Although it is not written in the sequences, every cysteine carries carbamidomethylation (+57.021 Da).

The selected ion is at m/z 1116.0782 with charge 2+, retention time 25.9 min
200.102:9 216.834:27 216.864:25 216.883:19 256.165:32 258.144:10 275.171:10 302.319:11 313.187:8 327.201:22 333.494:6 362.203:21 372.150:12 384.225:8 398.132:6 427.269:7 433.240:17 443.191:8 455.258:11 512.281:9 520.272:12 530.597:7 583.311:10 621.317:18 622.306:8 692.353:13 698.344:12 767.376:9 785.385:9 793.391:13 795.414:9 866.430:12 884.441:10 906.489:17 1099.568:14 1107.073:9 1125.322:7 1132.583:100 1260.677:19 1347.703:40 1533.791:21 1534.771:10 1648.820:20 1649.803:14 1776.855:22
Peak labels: 200.10 -> internal AQ; 256.17 -> b3; 258.14 -> y2-NH3; 275.17 -> y2; 313.19 -> internal IAQ; 327.20 -> b4; 362.20 -> y3; 372.15 -> internal QGAD; 384.23 -> internal AIAQ; 433.24 -> y4; 455.26 -> b5; 512.28 -> b6; 520.27 -> y5; 583.31 -> b7; 621.32 -> y6; 692.35 -> y7; 698.34 -> b8; 767.38 -> b9-H2O; 785.39 -> b9; 793.39 -> y8; 866.43 -> b10-H2O; 884.44 -> b10; 906.49 -> y9; 1099.57 -> b12; 1107.07 -> parent-H2O^2; 1132.58 -> y11; 1260.68 -> y12; 1347.70 -> y13; 1533.79 -> y15; 1648.82 -> y16
Likeliest peptide: AAIAQGADSVSKPELTATSASQK
P(correct): 0.99
Calculated mass: 2230.1441 Da; Error: -1.0 ppm; Matched intensity: 74%; Bonds covered: 18 of 22; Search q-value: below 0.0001; Order not fixed by the main ion series: A1-I3, P13-E14, Q22-K23

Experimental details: The material is from Giardia duodenalis assemblage B. Conditions of this sample: strain: WBC6; material: trophozoites; genotype: wild type (untransfected); medium: modified TYI-S-33. The enzyme used for digestion was trypsin. Acquisition: HCD on Q Exactive HF.